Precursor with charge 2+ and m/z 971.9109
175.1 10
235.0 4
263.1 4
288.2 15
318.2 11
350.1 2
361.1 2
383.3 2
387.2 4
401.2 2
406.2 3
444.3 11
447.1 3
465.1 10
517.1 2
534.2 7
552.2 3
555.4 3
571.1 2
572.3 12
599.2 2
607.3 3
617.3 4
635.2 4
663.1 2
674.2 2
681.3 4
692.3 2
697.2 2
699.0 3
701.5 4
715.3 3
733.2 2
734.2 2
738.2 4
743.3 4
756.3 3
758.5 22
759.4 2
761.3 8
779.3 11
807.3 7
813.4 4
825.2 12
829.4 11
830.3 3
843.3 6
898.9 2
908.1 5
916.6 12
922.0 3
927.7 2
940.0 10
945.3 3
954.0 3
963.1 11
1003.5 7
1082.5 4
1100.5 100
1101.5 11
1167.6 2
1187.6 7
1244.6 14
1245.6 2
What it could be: {"SDDM(+15.99)SM(+15.99)GSPSSAGEQGVLR": "almost certain, 99%"}
Formula: C74H123N23O34S2; Matched intensity: 74%; Bond coverage: 15 of 18; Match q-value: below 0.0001; Residues the ladder does not order: S1-D3, L18-R19
Marked peaks: y2 at 288.2 | y3 at 387.2 | y4 at 444.3 | y5 at 572.3 | y6 at 701.5 | y7 at 758.5 | y8 at 829.4 | y9 at 916.6 | y10 at 1003.5 | y11 at 1100.5 | y12 at 1187.6 | y13 at 1244.6 | y16(2+) at 813.4 | b3 at 318.2 | b4 at 465.1 | b5 at 552.2 | b6 at 699.0 | b7 at 756.3 | b8 at 843.3 | y11-18 at 1082.5 | b4-18 at 447.1 | b5-18 at 534.2 | b6-18 at 681.3 | b7-18 at 738.2 | b8-18 at 825.2 | y1 or a2 at 175.1 | precursor-18(2+) at 963.1 | y7 13C at 759.4 | y8 13C at 830.3 | y11 13C at 1101.5 | y13 13C at 1245.6

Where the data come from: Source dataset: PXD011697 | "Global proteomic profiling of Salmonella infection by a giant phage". The sample under study is from Salmonella phage SPN3US. Conditions of this sample: material: cells; medium: M9CA medium with glucose. Digest: trypsin. The peptides were measured on Orbitrap Fusion Lumos. Expect fragment mass errors of up to 0.5 m/z.